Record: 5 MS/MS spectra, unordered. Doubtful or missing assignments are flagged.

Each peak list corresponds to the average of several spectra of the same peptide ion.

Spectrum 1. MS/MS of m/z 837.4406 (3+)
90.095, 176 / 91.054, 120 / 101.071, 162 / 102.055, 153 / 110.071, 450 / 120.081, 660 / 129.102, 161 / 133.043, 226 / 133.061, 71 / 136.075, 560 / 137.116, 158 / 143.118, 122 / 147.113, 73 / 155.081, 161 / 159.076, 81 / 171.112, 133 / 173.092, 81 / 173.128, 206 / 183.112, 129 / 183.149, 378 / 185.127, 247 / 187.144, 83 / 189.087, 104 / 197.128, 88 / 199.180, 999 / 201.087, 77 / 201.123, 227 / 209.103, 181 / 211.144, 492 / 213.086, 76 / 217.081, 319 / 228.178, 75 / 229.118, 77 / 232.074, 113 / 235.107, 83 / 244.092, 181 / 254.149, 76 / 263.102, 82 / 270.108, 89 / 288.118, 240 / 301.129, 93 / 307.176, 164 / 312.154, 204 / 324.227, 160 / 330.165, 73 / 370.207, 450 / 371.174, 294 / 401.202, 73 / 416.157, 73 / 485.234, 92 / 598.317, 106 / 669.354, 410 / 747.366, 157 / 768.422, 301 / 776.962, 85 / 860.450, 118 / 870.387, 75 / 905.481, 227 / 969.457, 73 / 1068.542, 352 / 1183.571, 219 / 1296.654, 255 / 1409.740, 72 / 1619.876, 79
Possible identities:
1. LLLS(cam)EAC(cam)PLILDYHVALDNAR(cam) - possible, 60%
2. HNM(ox)ALVTIEDLVAYRQAHERK - unlikely, 15%
3. none of these - unlikely, 25%
More than one peptide fits the precursor and some of the fragments.
Assigned peaks, taking the likeliest candidate:
90.095, 176 [?] / 91.054, 120 [?] / 101.071, 162 [?] / 102.055, 153 [immonium E] / 110.071, 450 [immonium H] / 120.081, 660 [?] / 129.102, 161 [?] / 133.043, 226 [immonium C(cam)] / 133.061, 71 [?] / 136.075, 560 [immonium Y] / 137.116, 158 [?] / 143.118, 122 [?] / 147.113, 73 [?] / 155.081, 161 [?] / 159.076, 81 [?] / 171.112, 133 [?] / 173.092, 81 [?] / 173.128, 206 [?] / 183.112, 129 [?] / 183.149, 378 [?] / 185.127, 247 [?] / 187.144, 83 [?] / 189.087, 104 [?] / 197.128, 88 [?] / 199.180, 999 [a2] / 201.087, 77 [?] / 201.123, 227 [?] / 209.103, 181 [?] / 211.144, 492 [?] / 213.086, 76 [?] / 217.081, 319 [?] / 228.178, 75 [?] / 229.118, 77 [?] / 232.074, 113 [?] / 235.107, 83 [?] / 244.092, 181 [?] / 254.149, 76 [?] / 263.102, 82 [?] / 270.108, 89 [?] / 288.118, 240 [?] / 301.129, 93 [?] / 307.176, 164 [?] / 312.154, 204 [?] / 324.227, 160 [?] / 330.165, 73 [?] / 370.207, 450 [?] / 371.174, 294 [?] / 401.202, 73 [?] / 416.157, 73 [?] / 485.234, 92 [?] / 598.317, 106 [?] / 669.354, 410 [?] / 747.366, 157 [?] / 768.422, 301 [?] / 776.962, 85 [?] / 860.450, 118 [?] / 870.387, 75 [?] / 905.481, 227 [y15-NH3^2] / 969.457, 73 [?] / 1068.542, 352 [?] / 1183.571, 219 [?] / 1296.654, 255 [?] / 1409.740, 72 [?] / 1619.876, 79 [?]

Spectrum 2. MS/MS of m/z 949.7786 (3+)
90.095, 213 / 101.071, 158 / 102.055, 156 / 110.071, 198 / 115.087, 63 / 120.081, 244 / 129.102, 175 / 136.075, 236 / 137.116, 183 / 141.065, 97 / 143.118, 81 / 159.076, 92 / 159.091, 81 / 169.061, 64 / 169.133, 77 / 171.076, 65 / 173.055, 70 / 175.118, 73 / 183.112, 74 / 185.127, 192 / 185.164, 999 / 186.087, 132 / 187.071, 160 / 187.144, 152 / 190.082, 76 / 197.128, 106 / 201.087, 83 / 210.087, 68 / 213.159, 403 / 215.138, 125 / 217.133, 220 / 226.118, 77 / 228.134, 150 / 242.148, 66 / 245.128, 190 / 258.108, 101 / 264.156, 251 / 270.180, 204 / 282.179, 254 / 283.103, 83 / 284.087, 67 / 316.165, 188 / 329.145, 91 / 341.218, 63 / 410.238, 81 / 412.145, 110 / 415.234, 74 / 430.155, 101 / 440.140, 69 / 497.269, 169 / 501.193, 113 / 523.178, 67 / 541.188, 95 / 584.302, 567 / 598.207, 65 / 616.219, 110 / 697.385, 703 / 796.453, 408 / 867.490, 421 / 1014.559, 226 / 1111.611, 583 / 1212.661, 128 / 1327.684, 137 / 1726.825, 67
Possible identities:
1. VLGENGQEAVGSM(carb)GDDTPFAVLSSQPR(carb) - possible, 60%
2. none of these - possible, 40%
Assigned peaks:
90.095, 213 [?] / 101.071, 158 [immonium Q] / 102.055, 156 [immonium E] / 110.071, 198 [?] / 115.087, 63 [?] / 120.081, 244 [immonium F] / 129.102, 175 [?] / 136.075, 236 [?] / 137.116, 183 [?] / 141.065, 97 [?] / 143.118, 81 [?] / 159.076, 92 [?] / 159.091, 81 [?] / 169.061, 64 [?] / 169.133, 77 [?] / 171.076, 65 [?] / 173.055, 70 [?] / 175.118, 73 [?] / 183.112, 74 [?] / 185.127, 192 [?] / 185.164, 999 [a2] / 186.087, 132 [?] / 187.071, 160 [?] / 187.144, 152 [?] / 190.082, 76 [?] / 197.128, 106 [?] / 201.087, 83 [?] / 210.087, 68 [?] / 213.159, 403 [b2] / 215.138, 125 [?] / 217.133, 220 [?] / 226.118, 77 [?] / 228.134, 150 [?] / 242.148, 66 [?] / 245.128, 190 [?] / 258.108, 101 [?] / 264.156, 251 [?] / 270.180, 204 [b3] / 282.179, 254 [?] / 283.103, 83 [?] / 284.087, 67 [?] / 316.165, 188 [?] / 329.145, 91 [?] / 341.218, 63 [?] / 410.238, 81 [?] / 412.145, 110 [?] / 415.234, 74 [y7^2] / 430.155, 101 [?] / 440.140, 69 [?] / 497.269, 169 [?] / 501.193, 113 [?] / 523.178, 67 [?] / 541.188, 95 [?] / 584.302, 567 [?] / 598.207, 65 [?] / 616.219, 110 [?] / 697.385, 703 [?] / 796.453, 408 [?] / 867.490, 421 [?] / 1014.559, 226 [?] / 1111.611, 583 [?] / 1212.661, 128 [?] / 1327.684, 137 [?] / 1726.825, 67 [?]

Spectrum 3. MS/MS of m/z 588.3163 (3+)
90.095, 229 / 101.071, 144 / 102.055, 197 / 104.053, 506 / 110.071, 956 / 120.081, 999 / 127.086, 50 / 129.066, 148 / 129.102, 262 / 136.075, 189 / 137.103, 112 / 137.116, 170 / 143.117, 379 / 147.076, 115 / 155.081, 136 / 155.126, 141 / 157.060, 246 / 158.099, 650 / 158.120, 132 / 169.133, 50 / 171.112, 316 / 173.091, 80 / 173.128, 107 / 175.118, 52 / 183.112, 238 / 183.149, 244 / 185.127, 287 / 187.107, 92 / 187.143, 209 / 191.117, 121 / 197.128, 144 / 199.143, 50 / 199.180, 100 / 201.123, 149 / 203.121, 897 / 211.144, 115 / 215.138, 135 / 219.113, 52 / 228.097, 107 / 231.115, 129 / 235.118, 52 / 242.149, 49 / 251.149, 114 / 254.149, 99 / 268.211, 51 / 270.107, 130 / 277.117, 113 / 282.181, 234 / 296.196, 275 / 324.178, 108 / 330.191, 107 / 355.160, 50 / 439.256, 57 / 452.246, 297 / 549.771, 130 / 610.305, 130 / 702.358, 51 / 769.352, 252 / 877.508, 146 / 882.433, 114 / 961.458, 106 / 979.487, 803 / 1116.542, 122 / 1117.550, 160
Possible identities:
1. MVVTLIHPIAMDDGLR(-h2o) - possible, 60%
2. none of these - possible, 40%
Assigned peaks:
90.095, 229 [?] / 101.071, 144 [?] / 102.055, 197 [?] / 104.053, 506 [immonium M] / 110.071, 956 [immonium H] / 120.081, 999 [?] / 127.086, 50 [y2-NH3^2] / 129.066, 148 [?] / 129.102, 262 [?] / 136.075, 189 [?] / 137.103, 112 [?] / 137.116, 170 [?] / 143.117, 379 [?] / 147.076, 115 [?] / 155.081, 136 [?] / 155.126, 141 [?] / 157.060, 246 [?] / 158.099, 650 [?] / 158.120, 132 [?] / 169.133, 50 [?] / 171.112, 316 [?] / 173.091, 80 [?] / 173.128, 107 [?] / 175.118, 52 [?] / 183.112, 238 [?] / 183.149, 244 [?] / 185.127, 287 [?] / 187.107, 92 [?] / 187.143, 209 [?] / 191.117, 121 [?] / 197.128, 144 [?] / 199.143, 50 [?] / 199.180, 100 [?] / 201.123, 149 [?] / 203.121, 897 [a2] / 211.144, 115 [?] / 215.138, 135 [?] / 219.113, 52 [?] / 228.097, 107 [?] / 231.115, 129 [b2] / 235.118, 52 [?] / 242.149, 49 [?] / 251.149, 114 [?] / 254.149, 99 [?] / 268.211, 51 [?] / 270.107, 130 [?] / 277.117, 113 [?] / 282.181, 234 [int(PIA)] / 296.196, 275 [?] / 324.178, 108 [?] / 330.191, 107 [b3] / 355.160, 50 [?] / 439.256, 57 [?] / 452.246, 297 [?] / 549.771, 130 [?] / 610.305, 130 [y11^2] / 702.358, 51 [?] / 769.352, 252 [?] / 877.508, 146 [?] / 882.433, 114 [?] / 961.458, 106 [?] / 979.487, 803 [?] / 1116.542, 122 [?] / 1117.550, 160 [?]

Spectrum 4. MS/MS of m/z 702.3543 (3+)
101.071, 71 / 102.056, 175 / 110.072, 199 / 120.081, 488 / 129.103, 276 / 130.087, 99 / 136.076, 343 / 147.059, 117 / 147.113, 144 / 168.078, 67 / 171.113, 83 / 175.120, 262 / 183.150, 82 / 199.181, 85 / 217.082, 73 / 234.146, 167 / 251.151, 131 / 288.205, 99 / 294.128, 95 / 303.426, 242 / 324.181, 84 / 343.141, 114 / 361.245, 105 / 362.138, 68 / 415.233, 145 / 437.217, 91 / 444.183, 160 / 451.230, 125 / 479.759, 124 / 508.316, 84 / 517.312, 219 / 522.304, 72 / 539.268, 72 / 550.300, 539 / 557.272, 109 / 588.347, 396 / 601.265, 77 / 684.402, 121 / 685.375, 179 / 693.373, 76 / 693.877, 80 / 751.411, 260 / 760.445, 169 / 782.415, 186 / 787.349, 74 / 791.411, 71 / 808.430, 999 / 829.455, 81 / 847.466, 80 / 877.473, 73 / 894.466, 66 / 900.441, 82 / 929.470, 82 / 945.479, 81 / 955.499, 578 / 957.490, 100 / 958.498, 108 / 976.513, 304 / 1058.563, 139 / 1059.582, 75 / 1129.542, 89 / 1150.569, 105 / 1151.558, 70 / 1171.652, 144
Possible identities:
1. IHAEVPLSEM(carb)FGYATQLR - confident, 99%
Modified residues: carbamylation on M10
Formula: C94H145N25O28S
Source protein: Elongation factor G (fusA, P0A6M8)
Stretches of unproven order: I1-H2, A3-E4, T15-Q16
Assigned peaks:
101.071, 71 [immonium Q] / 102.056, 175 [immonium E] / 110.072, 199 [immonium H] / 120.081, 488 [immonium F] / 129.103, 276 [?] / 130.087, 99 [?] / 136.076, 343 [immonium Y] / 147.059, 117 [?] / 147.113, 144 [?] / 168.078, 67 [?] / 171.113, 83 [?] / 175.120, 262 [y1] / 183.150, 82 [?] / 199.181, 85 [?] / 217.082, 73 [int(SE)] / 234.146, 167 [?] / 251.151, 131 [b2] / 288.205, 99 [y2] / 294.128, 95 [?] / 303.426, 242 [?] / 324.181, 84 [b6^2] / 343.141, 114 [?] / 361.245, 105 [?] / 362.138, 68 [?] / 415.233, 145 [b8-H2O^2] / 437.217, 91 [int(HAEV)] / 444.183, 160 [?] / 451.230, 125 [b4] / 479.759, 124 [b9-H2O^2] / 508.316, 84 [?] / 517.312, 219 [y4] / 522.304, 72 [a5] / 539.268, 72 [?] / 550.300, 539 [b5] / 557.272, 109 [?] / 588.347, 396 [y5] / 601.265, 77 [int(PLSEM(carb))] / 684.402, 121 [?] / 685.375, 179 [?] / 693.373, 76 [?] / 693.877, 80 [?] / 751.411, 260 [y6] / 760.445, 169 [b7] / 782.415, 186 [?] / 787.349, 74 [?] / 791.411, 71 [y7-NH3] / 808.430, 999 [y7] / 829.455, 81 [b8-H2O] / 847.466, 80 [b8] / 877.473, 73 [?] / 894.466, 66 [?] / 900.441, 82 [b16-H2O^2] / 929.470, 82 [?] / 945.479, 81 [?] / 955.499, 578 [y8] / 957.490, 100 [?] / 958.498, 108 [b9-H2O] / 976.513, 304 [b9] / 1058.563, 139 [?] / 1059.582, 75 [?] / 1129.542, 89 [y9] / 1150.569, 105 [b10] / 1151.558, 70 [b10 13C] / 1171.652, 144 [?]

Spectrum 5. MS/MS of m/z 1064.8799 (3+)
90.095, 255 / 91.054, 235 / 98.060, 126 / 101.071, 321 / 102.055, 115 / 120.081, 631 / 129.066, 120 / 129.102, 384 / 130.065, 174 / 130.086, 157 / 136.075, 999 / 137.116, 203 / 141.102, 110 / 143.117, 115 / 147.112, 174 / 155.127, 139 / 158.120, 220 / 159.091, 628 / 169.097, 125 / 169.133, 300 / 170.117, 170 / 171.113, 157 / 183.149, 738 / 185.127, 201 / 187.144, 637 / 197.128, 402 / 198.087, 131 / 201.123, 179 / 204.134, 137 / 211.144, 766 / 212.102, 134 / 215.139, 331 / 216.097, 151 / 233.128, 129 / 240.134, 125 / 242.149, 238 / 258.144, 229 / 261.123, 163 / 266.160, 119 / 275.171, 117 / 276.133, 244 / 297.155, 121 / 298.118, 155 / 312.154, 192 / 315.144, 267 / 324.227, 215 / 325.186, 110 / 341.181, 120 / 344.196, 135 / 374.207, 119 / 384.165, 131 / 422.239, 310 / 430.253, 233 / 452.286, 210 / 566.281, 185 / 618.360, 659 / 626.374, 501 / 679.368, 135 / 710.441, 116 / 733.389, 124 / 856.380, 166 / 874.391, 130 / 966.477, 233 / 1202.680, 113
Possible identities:
1. TLSDWDGVWQSVYPLLQSGK(hib)LDPVFQK - probable, 90%
Modified residues: hydroxyisobutyrylation on K20
Formula: C149H222N34O44
Source protein: Metal-binding protein ZinT (zinT, P76344)
Stretches of unproven order: T1-L2, S3-V8, W9-L21, P23-V24
Assigned peaks:
90.095, 255 [?] / 91.054, 235 [?] / 98.060, 126 [?] / 101.071, 321 [immonium Q] / 102.055, 115 [?] / 120.081, 631 [immonium F] / 129.066, 120 [?] / 129.102, 384 [y1-H2O] / 130.065, 174 [?] / 130.086, 157 [y1-NH3] / 136.075, 999 [immonium Y] / 137.116, 203 [?] / 141.102, 110 [?] / 143.117, 115 [?] / 147.112, 174 [y1] / 155.127, 139 [?] / 158.120, 220 [?] / 159.091, 628 [immonium W] / 169.097, 125 [?] / 169.133, 300 [?] / 170.117, 170 [?] / 171.113, 157 [?] / 183.149, 738 [?] / 185.127, 201 [?] / 187.144, 637 [a2] / 197.128, 402 [b2-H2O] / 198.087, 131 [?] / 201.123, 179 [?] / 204.134, 137 [?] / 211.144, 766 [?] / 212.102, 134 [?] / 215.139, 331 [b2] / 216.097, 151 [?] / 233.128, 129 [?] / 240.134, 125 [?] / 242.149, 238 [?] / 258.144, 229 [y2-NH3] / 261.123, 163 [?] / 266.160, 119 [?] / 275.171, 117 [y2] / 276.133, 244 [?] / 297.155, 121 [?] / 298.118, 155 [?] / 312.154, 192 [int(DPV)] / 315.144, 267 [?] / 324.227, 215 [int(PLL)] / 325.186, 110 [?] / 341.181, 120 [?] / 344.196, 135 [int(PVF)] / 374.207, 119 [int(YPL)] / 384.165, 131 [?] / 422.239, 310 [y3] / 430.253, 233 [?] / 452.286, 210 [int(PLLQ)] / 566.281, 185 [?] / 618.360, 659 [y5] / 626.374, 501 [?] / 679.368, 135 [?] / 710.441, 116 [?] / 733.389, 124 [y6] / 856.380, 166 [b8-H2O] / 874.391, 130 [b8] / 966.477, 233 [?] / 1202.680, 113 [?]

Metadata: The sample was prepared from Escherichia coli. Tandem mass spectra were obtained by HCD.